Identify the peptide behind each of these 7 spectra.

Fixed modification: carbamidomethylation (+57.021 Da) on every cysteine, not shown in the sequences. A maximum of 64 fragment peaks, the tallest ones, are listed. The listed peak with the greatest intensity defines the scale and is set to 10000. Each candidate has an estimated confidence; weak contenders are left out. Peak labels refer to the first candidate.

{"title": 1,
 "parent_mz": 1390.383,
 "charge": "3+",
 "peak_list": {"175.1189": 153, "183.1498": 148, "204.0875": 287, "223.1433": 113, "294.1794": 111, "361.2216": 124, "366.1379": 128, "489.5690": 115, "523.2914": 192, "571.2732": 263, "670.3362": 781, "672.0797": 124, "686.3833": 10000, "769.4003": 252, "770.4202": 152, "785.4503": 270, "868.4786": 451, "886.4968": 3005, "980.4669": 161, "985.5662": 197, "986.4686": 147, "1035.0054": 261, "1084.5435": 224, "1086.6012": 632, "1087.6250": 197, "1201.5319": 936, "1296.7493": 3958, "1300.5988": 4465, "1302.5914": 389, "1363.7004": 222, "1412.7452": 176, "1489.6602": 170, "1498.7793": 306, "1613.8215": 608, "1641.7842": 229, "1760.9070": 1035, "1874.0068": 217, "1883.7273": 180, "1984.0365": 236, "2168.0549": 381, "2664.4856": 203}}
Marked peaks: 175.1189 is y1; 361.2216 is y3; 571.2732 is PSGVTE internal; 686.3833 is y6; 785.4503 is y7; 868.4786 is y8-18; 886.4968 is y8; 985.5662 is y9; 1035.0054 is b21^2+; 1084.5435 is b22^2+; 1201.5319 is b12; 1296.7493 is y12; 1300.5988 is b13; 1613.8215 is y15; 1760.9070 is y16; 2168.0549 is b22
Match: VTTVASHTSDSDVPSGVTEVVVKLFDSDPITVTVPVEVSR (90%)
Formula: C182H298N46O65
Species: Homo sapiens
Neutral mass: 4168.127 Da
Residues whose order the peaks leave open: V1-D12, P14-V21, K23-L24, D26-D28, P29-T31, P35-E37, V38-S39

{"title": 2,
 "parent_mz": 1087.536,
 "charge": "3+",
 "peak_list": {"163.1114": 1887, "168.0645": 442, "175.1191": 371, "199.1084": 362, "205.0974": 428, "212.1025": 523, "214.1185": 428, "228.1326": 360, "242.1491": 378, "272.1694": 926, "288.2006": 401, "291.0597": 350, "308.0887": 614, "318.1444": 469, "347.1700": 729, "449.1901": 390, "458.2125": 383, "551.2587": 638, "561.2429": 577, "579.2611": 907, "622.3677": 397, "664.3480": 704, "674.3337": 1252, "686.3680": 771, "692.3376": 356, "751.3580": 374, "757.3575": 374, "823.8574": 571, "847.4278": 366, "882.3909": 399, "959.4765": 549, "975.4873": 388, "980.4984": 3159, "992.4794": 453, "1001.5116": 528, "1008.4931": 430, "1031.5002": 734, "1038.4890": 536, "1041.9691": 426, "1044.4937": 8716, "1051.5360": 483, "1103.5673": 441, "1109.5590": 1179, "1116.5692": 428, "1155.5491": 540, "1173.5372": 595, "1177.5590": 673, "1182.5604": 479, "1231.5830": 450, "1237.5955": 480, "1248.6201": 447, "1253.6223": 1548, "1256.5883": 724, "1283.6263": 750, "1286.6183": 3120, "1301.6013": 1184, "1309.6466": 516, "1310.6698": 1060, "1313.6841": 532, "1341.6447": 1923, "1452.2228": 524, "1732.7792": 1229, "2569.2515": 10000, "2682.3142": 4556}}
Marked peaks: 175.1191 is y1; 199.1084 is PT internal; 205.0974 is b2; 212.1025 is GPG internal; 228.1326 is LGG internal; 272.1694 is y2; 318.1444 is PGY internal; 551.2587 is a6; 561.2429 is b6-18; 579.2611 is b6; 622.3677 is y6-64; 664.3480 is a7; 674.3337 is b7-18; 686.3680 is y6; 692.3376 is b7; 980.4984 is b19^2+; 1044.4937 is y9; 1155.5491 is y10-18; 1173.5372 is y10; 1237.5955 is y11-64; 1301.6013 is y11; 1732.7792 is y15; 2569.2515 is y23; 2682.3142 is y24
Match: GFGPGYLGGFLLVLHSQTDQEPTCPLGM[Oxidation]PR (90%)
Formula: C146H222N38O43S2
Species: Homo sapiens
Neutral mass: 3259.586 Da
Residues whose order the peaks leave open: G1-F2, G3-Y6, G8-H15, S16-D19, P22-C24, P25-M28

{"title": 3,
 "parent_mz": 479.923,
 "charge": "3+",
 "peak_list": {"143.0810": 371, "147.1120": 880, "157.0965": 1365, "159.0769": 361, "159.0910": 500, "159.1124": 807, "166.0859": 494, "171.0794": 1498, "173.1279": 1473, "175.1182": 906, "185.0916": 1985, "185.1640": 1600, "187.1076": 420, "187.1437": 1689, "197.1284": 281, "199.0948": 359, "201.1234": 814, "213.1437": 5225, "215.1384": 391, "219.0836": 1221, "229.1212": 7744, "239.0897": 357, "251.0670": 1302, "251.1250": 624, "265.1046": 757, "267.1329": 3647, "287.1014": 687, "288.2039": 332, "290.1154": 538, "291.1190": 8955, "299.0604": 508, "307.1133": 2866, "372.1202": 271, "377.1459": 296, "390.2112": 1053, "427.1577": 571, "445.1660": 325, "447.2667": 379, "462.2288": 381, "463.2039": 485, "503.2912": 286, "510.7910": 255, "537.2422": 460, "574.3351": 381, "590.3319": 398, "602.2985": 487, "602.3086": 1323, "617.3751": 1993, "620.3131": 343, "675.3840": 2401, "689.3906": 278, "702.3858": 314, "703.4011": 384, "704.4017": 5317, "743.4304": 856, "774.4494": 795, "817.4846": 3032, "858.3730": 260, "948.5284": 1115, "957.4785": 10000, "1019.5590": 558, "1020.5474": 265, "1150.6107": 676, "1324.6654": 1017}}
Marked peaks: 147.1120 is y1; 173.1279 is a2; 201.1234 is b2; 447.2667 is y4; 617.3751 is y6; 704.4017 is y7; 817.4846 is y8; 948.5284 is y9; 1019.5590 is y10; 1150.6107 is y11; 1324.6654 is y13
Match: LSSMAMISGLSGRK (99%)
Formula: C59H108N18O19S2
Species: Homo sapiens
Neutral mass: 1436.747 Da
Residues whose order the peaks leave open: G9-L10, S11-R13

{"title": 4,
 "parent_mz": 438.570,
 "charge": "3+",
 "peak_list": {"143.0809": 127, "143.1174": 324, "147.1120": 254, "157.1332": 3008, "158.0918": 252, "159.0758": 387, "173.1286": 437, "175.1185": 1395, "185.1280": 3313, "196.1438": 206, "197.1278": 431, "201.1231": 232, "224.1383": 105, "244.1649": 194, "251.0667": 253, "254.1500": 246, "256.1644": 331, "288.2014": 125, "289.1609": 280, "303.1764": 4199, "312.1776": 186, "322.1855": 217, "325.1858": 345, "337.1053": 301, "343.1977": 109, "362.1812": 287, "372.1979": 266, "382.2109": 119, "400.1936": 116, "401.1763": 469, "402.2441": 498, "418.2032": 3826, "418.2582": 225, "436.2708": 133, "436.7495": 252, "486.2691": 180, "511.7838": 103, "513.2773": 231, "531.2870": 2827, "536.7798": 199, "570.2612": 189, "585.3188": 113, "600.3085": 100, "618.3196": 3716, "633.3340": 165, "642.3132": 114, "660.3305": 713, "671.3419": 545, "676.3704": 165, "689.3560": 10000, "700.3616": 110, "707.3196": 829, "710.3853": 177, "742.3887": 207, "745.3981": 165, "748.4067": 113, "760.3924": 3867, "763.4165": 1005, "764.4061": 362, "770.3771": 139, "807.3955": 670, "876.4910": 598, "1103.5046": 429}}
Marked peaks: 158.0918 is y1-17; 175.1185 is y1; 224.1383 is b2-18; 289.1609 is y2; 362.1812 is b3-17; 402.2441 is y3; 513.2773 is b8^2+; 531.2870 is y4; 536.7798 is y8^2+; 642.3132 is y5-18; 660.3305 is y5; 807.3955 is y6
Match: QIHKFEELNR (90%)
Formula: C58H92N18O17
Species: Homo sapiens
Neutral mass: 1312.688 Da
Residues whose order the peaks leave open: Q1-I2, H3-K4

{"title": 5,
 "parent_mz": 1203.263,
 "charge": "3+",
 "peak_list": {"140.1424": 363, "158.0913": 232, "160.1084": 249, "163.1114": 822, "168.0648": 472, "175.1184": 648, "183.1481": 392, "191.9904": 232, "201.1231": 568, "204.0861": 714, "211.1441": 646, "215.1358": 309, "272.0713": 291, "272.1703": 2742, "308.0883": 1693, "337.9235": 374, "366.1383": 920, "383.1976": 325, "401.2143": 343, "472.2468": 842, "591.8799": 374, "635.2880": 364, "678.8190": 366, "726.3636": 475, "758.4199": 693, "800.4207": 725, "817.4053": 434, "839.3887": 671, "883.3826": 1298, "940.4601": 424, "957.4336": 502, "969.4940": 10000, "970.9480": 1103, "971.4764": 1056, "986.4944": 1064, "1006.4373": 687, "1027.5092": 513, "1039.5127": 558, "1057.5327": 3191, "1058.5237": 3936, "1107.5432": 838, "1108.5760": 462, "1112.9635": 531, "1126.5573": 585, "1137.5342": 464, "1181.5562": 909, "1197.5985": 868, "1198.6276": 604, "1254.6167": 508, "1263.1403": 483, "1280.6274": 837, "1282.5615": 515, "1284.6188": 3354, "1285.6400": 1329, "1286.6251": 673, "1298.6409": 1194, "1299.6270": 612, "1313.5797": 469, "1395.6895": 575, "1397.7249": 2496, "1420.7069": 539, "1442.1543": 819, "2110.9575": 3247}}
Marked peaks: 158.0913 is y1-17; 175.1184 is y1; 183.1481 is LP-28 internal; 201.1231 is LS internal; 211.1441 is LP internal; 272.1703 is y2; 383.1976 is y3-18; 401.2143 is y3; 472.2468 is y4; 726.3636 is y7-17; 800.4207 is b9; 969.4940 is y9; 986.4944 is b11; 1039.5127 is b12-18; 1057.5327 is b12; 1197.5985 is y11; 1280.6274 is b15-18; 1284.6188 is y12; 1298.6409 is b15; 1395.6895 is b16; 1397.7249 is y13
Match: FLLGPSGGAGEAPGSPDTEQALSALSDLPESLAAEPR (90%)
Formula: C156H247N41O57
Species: Homo sapiens
Neutral mass: 3606.767 Da
Residues whose order the peaks leave open: F1-A9, G10-E11, P13-S15, D17-A24, D27-L28, P29-A33

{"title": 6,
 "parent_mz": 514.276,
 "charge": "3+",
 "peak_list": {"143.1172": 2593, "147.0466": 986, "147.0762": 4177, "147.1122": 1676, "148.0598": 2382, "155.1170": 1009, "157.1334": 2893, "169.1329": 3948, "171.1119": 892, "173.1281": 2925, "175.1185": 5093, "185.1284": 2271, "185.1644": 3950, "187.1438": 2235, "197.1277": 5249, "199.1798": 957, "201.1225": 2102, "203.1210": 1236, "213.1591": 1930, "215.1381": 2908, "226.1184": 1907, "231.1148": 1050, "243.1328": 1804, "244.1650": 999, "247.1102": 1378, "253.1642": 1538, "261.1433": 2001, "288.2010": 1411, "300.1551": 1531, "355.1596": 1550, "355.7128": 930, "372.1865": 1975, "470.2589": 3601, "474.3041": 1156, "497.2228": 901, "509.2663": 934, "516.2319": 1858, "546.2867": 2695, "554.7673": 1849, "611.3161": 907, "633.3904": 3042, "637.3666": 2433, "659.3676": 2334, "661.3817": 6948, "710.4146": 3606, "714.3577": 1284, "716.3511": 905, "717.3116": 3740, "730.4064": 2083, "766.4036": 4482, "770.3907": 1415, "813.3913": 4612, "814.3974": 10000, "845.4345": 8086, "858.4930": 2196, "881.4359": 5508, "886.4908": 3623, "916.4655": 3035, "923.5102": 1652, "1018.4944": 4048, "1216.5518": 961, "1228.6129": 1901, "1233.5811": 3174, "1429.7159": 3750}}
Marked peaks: 173.1281 is a2; 175.1185 is y1; 201.1225 is b2; 288.2010 is y2; 355.7128 is y6^2+; 710.4146 is y6; 813.3913 is b8-18
Match: VTSACQALPPVELR (90%)
Formula: C66H113N19O21S
Species: Homo sapiens
Neutral mass: 1539.806 Da
Residues whose order the peaks leave open: V1-T2, S3-L8, P9-E12

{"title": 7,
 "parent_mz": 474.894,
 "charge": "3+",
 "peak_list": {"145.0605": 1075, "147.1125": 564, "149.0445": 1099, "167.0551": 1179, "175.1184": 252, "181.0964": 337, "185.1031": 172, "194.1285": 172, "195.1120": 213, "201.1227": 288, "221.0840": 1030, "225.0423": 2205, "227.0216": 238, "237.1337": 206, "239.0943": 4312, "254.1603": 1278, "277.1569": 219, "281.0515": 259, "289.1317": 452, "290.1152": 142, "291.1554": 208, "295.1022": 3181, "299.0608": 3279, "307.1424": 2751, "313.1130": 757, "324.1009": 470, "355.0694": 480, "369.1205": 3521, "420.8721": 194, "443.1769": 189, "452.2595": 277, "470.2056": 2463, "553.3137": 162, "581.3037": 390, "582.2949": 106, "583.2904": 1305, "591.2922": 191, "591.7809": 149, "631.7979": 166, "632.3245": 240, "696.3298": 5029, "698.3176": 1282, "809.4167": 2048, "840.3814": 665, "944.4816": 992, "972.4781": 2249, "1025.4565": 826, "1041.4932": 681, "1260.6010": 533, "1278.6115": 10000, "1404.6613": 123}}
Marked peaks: 145.0605 is b2; 147.1125 is y1; 289.1317 is y2-18; 290.1152 is y2-17; 307.1424 is y2; 443.1769 is PTED internal; 452.2595 is PRPT internal; 470.2056 is y3; 581.3037 is PRPTE internal; 583.2904 is y4; 696.3298 is PRPTED internal; 698.3176 is y5; 840.3814 is b8; 1025.4565 is y8; 1260.6010 is y10-18; 1278.6115 is y10
Match: GSPRPTEDLYCK (99%)
Formula: C60H95N17O21S
Species: Homo sapiens
Neutral mass: 1421.660 Da
Residues whose order the peaks leave open: G1-S2, P3-R4, P5-E7

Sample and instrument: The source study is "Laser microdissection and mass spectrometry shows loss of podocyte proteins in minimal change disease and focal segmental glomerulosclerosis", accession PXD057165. The sample was obtained from Homo sapiens. Observational proteomic study comparing podocyte proteins in laser-microdissected glomeruli from kidney biopsies of adults with minimal change disease and primary focal segmental glomerulosclerosis against membranous nephropathy (proteinuric control) and time-zero kidney transplant biopsies (nonproteinuric control). Each case was processed and analysed separately by label-free LC-MS/MS. Digested with trypsin. Instrument of acquisition: Q Exactive.